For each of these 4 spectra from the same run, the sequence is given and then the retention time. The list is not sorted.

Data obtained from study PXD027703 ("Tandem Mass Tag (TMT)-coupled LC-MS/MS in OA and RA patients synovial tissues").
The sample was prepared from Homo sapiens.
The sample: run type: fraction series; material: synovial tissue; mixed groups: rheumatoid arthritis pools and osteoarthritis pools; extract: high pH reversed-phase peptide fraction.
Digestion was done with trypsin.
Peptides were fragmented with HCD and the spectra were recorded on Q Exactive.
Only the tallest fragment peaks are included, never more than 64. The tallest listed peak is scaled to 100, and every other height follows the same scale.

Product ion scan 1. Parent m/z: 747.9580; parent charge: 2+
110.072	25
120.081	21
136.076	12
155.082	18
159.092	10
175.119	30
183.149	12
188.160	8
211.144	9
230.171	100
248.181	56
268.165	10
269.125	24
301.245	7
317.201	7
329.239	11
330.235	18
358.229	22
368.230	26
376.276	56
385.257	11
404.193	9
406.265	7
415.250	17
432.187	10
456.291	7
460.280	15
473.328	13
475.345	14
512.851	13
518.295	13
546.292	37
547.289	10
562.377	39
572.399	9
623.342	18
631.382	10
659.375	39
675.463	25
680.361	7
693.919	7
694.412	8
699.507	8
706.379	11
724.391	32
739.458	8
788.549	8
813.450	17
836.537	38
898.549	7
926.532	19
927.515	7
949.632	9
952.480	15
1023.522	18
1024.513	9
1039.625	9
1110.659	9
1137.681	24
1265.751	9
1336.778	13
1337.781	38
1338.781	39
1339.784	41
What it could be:
1) (tmt)-QGMLPGLLAPLR	confident
Labelled peaks: cleaved tag 230.17, b4 659.38, y8 836.54, b3 546.29, y1 175.12, y3-NH3 368.23, y11 1137.68, b1 358.23, b7 926.53, a1 330.24, b6 813.45, b2 415.25, a3 518.30, y3 385.26, internal LPG 268.17, a4 631.38, b8 1039.63, b9 1110.66, y4 456.29
tR = 49.0 min

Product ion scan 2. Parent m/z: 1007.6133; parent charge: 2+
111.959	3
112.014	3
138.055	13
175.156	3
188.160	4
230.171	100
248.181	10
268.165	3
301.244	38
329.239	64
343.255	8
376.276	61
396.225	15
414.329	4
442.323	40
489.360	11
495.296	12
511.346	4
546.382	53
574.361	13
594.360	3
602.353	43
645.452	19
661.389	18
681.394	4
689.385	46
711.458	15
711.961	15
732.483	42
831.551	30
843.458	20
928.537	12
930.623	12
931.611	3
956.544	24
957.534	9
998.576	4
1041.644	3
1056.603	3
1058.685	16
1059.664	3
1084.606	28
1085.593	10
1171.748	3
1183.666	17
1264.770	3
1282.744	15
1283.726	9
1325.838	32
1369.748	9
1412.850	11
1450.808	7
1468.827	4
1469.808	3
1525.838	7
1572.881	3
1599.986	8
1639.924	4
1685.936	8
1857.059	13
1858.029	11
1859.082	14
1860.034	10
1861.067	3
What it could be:
1) (tmt)-VLC(cam)SPGIQVVSVGIK(tmt)	confident
Labelled peaks: cleaved tag 230.17, b1 329.24, y1 376.28, y3 546.38, b4 689.39, b3 602.35, y5 732.48, b2 442.32, a1 301.24, y11 1325.84, y6 831.55, b8 1084.61, b7 956.54, b6 843.46, y4 645.45, a4 661.39, b9 1183.67, y8 1058.69, b10 1282.74, internal PGIQ 396.23, a3 574.36, y7 930.62, internal PGIQV 495.30, y12 1412.85, y2 489.36, b11 1369.75, b12-H2O 1450.81, b13 1525.84, a2 414.33, b12 1468.83, a8 1056.60, internal PGI 268.17, y13 1572.88, y9 1171.75, internal PGIQVV 594.36, y8-NH3 1041.64
tR = 43.0 min

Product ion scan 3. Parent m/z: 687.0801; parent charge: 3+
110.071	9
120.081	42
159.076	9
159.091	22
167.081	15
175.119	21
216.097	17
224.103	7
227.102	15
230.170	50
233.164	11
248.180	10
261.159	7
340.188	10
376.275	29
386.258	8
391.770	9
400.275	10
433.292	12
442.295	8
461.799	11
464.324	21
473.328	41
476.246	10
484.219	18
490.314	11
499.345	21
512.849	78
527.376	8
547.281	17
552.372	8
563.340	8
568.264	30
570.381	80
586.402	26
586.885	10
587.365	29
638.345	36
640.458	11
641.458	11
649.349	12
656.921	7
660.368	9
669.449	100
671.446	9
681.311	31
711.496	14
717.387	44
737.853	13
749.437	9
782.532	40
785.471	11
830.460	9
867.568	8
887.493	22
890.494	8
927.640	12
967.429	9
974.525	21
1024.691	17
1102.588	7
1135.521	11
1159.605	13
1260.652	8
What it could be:
1) (tmt)-LALIAASQSFLQPGGK(tmt)	confident
Labelled peaks: cleaved tag 230.17, F immonium 120.08, b6 782.53, y1 376.28, y4 587.37, b5 711.50, y2 433.29, b4 640.46, y3 490.31, b3 527.38
tR = 52.8 min

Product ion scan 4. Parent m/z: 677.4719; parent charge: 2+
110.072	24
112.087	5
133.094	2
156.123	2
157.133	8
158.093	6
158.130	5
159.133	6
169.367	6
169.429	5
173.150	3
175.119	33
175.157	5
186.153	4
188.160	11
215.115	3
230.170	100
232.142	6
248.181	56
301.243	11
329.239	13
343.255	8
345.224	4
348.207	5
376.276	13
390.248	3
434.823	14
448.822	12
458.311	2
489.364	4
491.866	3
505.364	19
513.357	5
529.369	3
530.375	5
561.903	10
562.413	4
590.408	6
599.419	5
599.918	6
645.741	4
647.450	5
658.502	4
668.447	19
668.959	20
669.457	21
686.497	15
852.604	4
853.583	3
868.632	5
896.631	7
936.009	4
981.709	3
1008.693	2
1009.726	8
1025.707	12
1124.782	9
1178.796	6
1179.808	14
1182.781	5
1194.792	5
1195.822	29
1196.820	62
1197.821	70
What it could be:
1) (tmt)-VK(tmt)PIIIGR	confident
Labelled peaks: cleaved tag 230.17, y1 175.12, prec-NH3(2+) isotope 669.46, prec-NH3(2+) 668.96, b5(2+) 505.36, y6 668.45, b2 686.50, b7 1179.81, b1 329.24, b4(2+) 448.82, y7 1025.71, a1 301.24, b6(2+) 561.90, b5 1009.73, b4 896.63, b7(2+) 590.41, y1-NH3 158.09, y2 232.14, R-NH3 immonium 112.09, y7(2+) 513.36, y3 345.22, a2 658.50, y2-NH3 215.12, y4 458.31, y7-NH3 1008.69
tR = 28.6 min